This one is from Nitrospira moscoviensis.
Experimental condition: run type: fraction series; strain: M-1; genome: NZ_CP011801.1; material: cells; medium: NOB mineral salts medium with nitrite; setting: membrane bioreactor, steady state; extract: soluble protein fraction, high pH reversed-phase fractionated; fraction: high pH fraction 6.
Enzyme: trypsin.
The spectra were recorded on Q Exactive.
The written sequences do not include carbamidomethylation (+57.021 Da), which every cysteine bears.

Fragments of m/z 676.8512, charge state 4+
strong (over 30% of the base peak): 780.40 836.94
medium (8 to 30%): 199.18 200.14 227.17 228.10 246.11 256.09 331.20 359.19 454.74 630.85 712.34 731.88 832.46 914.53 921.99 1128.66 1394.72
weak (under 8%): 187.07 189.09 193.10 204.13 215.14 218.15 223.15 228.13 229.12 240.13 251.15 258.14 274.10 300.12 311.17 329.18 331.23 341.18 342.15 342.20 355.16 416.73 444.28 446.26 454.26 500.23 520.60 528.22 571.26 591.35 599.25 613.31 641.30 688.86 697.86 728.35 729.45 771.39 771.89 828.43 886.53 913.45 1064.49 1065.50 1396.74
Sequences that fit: {"ILDASVAADGFHIPEGTSGHAVIDLAK": 0.90}
Modified residues: none | Molecular formula: C120H190N32O39 | Calculated monoisotopic mass: 2703.3868 Da | Matched intensity: 18% | From protein: Type I restriction enzyme endonuclease subunit (NITMOv2_1464, A0A0K2GA96) | Measured neutral mass: 2703.376 Da | Residues the ladder does not order: A4-G10, F11-I13, P14-H20, A21-I23, A26-K27
What each peak is:
* 199.18 = a2
* 200.14 = y2-H2O
* 218.15 = y2
* 227.17 = b2
* 331.23 = y3
* 342.20 = b3
* 446.26 = y4
* 688.86 = y14-H2O²⁺
* 697.86 = y14²⁺
* 729.45 = y7
* 913.45 = b10
* 1394.72 = y14